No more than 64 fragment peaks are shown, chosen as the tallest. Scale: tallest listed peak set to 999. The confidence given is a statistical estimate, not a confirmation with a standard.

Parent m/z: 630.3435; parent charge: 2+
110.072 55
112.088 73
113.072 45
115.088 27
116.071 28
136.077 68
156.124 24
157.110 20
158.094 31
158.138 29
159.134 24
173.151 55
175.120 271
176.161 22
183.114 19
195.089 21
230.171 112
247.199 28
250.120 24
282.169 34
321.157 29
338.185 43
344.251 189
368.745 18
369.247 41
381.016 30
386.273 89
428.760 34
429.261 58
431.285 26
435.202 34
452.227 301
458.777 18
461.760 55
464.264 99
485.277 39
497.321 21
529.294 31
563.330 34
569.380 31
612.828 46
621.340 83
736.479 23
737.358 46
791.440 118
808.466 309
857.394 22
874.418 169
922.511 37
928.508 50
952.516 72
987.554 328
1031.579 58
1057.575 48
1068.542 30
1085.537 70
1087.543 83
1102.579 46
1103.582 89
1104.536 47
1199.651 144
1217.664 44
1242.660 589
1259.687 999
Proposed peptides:
#1 (tmt)-RHGLDNYR (prob. 98%)
Formula: C51[13C]4H87N18[15N]O15 | Calculated mass: 1258.6734 Da | Explained intensity: 52% | Backbone bonds with an ion: 5 of 7 | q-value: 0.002 | From protein: Lysozyme C (LYZ, P00698) | Order not fixed by the main ion series: G3-D5
Explained peaks: 110.072 = H immonium | 112.088 = R-NH3 immonium | 136.077 = Y immonium | 157.110 = y(1)-H2O | 158.094 = y(1)-NH3 | 175.120 = y(1) | 230.171 = cleaved tag | 321.157 = y(2)-NH3 | 338.185 = y(2) | 386.273 = b(1) | 435.202 = y(3)-NH3 | 452.227 = y(3) | 461.760 = b(6)(2+) | 563.330 = b(3)-NH3 | 621.340 = precursor-H2O(2+) | 737.358 = y(6) | 791.440 = b(5)-NH3 | 808.466 = b(5) | 857.394 = y(7)-NH3 | 874.418 = y(7) | 922.511 = b(6) | 1068.542 = b(7)-NH3 | 1259.687 = precursor

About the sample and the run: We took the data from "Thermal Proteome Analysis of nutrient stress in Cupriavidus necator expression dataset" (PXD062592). The material is from Cupriavidus necator H16. Sample conditions: strain: H16; material: cells. Peptides were produced with trypsin as the protease. For these measurements the instrument was Q Exactive. Multiply charged fragments may be listed at their singly charged m/z, since the data were charge-deconvoluted.